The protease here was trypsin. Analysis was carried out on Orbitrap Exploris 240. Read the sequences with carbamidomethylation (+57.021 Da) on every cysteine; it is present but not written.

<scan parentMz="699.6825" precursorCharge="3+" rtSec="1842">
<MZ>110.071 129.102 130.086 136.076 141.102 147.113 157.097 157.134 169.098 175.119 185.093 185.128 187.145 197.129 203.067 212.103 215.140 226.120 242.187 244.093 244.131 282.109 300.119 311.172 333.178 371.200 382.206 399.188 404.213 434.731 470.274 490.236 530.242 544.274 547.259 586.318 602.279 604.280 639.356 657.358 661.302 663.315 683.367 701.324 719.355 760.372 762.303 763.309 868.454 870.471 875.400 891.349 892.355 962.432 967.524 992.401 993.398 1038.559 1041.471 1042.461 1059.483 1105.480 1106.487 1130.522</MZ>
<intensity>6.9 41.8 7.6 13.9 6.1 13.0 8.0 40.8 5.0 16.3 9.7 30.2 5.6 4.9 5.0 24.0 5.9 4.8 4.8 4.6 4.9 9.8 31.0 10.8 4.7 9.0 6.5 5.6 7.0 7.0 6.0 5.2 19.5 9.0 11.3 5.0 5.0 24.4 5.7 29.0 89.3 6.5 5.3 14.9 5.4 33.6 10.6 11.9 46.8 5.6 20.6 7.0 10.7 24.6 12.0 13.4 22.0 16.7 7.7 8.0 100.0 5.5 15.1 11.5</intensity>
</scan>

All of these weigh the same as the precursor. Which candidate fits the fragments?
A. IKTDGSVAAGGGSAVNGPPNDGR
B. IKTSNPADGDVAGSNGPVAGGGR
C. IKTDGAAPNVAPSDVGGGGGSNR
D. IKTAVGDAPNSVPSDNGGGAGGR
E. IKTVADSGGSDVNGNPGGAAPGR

Candidate C, IKTDGAAPNVAPSDVGGGGGSNR. The b and y ion matches total 3 for A, 2 for B, 18 for C, 4 for D and 3 for E.

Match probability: 99%
Labelled peaks: 175.12: y1, 490.24: y5, 547.26: y6, 604.28: y7, 661.30: y8, 760.37: y9, 875.40: y10, 962.43: y11, 1059.48: y12, 530.24: y12++, 1130.52: y13, 242.19: b2, 586.32: b6, 657.36: b7, 868.45: b9, 434.73: b9++, 967.52: b10, 1038.56: b11, 1041.47: y12-H2O, 1042.46: y12-NH3, 663.32: y15-H2O++, 129.10: internal-VG-CO, 141.10: internal-AP-CO, 157.10: internal-VG, 169.10: internal-AP, 185.09: internal-PS, 203.07: internal-SD, 212.10: internal-PN, 244.09: internal-DGA, 282.11: internal-PSD-H2O, 300.12: internal-PSD, 311.17: internal-PNV, 382.21: internal-APNV, 399.19: internal-PSDV